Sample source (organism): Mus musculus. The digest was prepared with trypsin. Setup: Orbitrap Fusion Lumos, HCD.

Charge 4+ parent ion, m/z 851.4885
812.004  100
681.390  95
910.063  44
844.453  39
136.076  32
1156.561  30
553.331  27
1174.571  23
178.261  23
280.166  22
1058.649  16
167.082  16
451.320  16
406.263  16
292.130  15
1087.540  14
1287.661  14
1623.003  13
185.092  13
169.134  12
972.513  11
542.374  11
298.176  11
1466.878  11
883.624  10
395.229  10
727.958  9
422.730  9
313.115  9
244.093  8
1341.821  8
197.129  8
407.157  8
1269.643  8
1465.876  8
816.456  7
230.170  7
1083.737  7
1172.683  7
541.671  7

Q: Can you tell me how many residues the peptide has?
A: It contains 22 residues.

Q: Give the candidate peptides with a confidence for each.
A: [TMTpro]-TFQYQDSLPSLPVPALEESLK[TMTpro]K[TMTpro], probability 99%

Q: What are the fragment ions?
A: immonium Y = 136.076 | int PS-H2O = 167.082 | int PV-CO = 169.134 | int PS = 185.092 | int PV = 197.129 | int QD = 244.093 | int SLP-H2O = 280.166 | int QY = 292.130 | int SLP = 298.176 | int PSLP = 395.229 | b(1) = 406.263 | int YQD = 407.157 | y(1) = 451.320 | y(9) 3+ = 541.671 | y(4) 2+ = 542.374 | b(2) = 553.331 | b(3) = 681.390 | y(7) 2+ = 727.958 | y(9) 2+ = 812.004 | a(4) = 816.456 | b(4) = 844.453 | y(2) = 883.624 | y(11) 2+ = 910.063 | b(5) = 972.513 | y(14) 2+ = 1058.649 | y(4) = 1083.737 | b(6) = 1087.540 | b(7)-H2O = 1156.561 | b(7) = 1174.571 | b(8)-H2O = 1269.643 | b(8) = 1287.661 | y(6) = 1341.821 | y(9) = 1623.003

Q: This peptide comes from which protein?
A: Peroxisomal carnitine O-octanoyltransferase (Crot, Q9DC50), residues 13 to 34.

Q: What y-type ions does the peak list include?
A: y1, y2, y4, y6, y7, y9, y11 and y14.

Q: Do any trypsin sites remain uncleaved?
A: The number of missed sites is 1: after K21.